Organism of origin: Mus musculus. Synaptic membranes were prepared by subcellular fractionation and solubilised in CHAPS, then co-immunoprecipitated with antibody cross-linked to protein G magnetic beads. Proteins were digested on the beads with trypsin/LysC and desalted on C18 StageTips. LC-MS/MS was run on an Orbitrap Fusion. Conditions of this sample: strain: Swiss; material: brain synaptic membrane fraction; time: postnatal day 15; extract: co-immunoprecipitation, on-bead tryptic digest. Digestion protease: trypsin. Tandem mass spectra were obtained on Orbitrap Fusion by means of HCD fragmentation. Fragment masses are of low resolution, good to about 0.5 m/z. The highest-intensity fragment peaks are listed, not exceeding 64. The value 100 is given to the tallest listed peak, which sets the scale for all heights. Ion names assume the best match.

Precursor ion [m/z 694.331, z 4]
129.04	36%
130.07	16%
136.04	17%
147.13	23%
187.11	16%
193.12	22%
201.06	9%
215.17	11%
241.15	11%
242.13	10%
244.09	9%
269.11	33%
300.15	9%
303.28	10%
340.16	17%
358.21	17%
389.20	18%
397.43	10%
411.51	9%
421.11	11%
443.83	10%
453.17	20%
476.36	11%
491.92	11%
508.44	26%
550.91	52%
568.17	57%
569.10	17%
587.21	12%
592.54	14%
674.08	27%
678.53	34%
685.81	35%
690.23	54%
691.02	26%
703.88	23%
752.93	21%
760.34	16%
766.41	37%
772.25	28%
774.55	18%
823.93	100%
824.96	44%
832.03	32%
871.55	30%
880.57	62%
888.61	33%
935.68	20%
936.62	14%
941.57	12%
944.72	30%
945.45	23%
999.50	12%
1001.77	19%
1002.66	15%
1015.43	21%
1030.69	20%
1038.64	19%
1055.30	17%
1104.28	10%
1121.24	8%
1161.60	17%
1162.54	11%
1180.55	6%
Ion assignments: 147.13 (y1); 766.41 (y12++); 823.93 (y13++); 880.57 (y14++); 944.72 (y15++); 1030.69 (y17++); 1104.28 (y18++); 1161.60 (y19++); 269.11 (b2); 340.16 (b3); 453.17 (b4); 568.17 (b5); 358.21 (b6++); 772.25 (b7); 443.83 (b8++); 1015.43 (b9); 508.44 (b9++); 129.04 (y1-H2O); 389.20 (y3-H2O); 241.15 (a2); 871.55 (y14-H2O++ or b15++); 690.23 (precursor-H2O++++); 569.10 (b5 isotope)
Peptide call: HMALDM(ox)GNEIDTQNRQIDRIMEK
Confidence: 99%
Other possibilities: none in contention
Monoisotopic mass: 2773.2946 Da; Matched intensity: 48%; Cleavages seen: 11 of 22; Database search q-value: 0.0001; Protein: Synaptosomal-associated protein 25 (Snap25, P60879); Position in protein: 162-184; Species: Mus musculus; Measured neutral mass: 2773.295 Da; Order taken from the database: H1-M2, T12-E22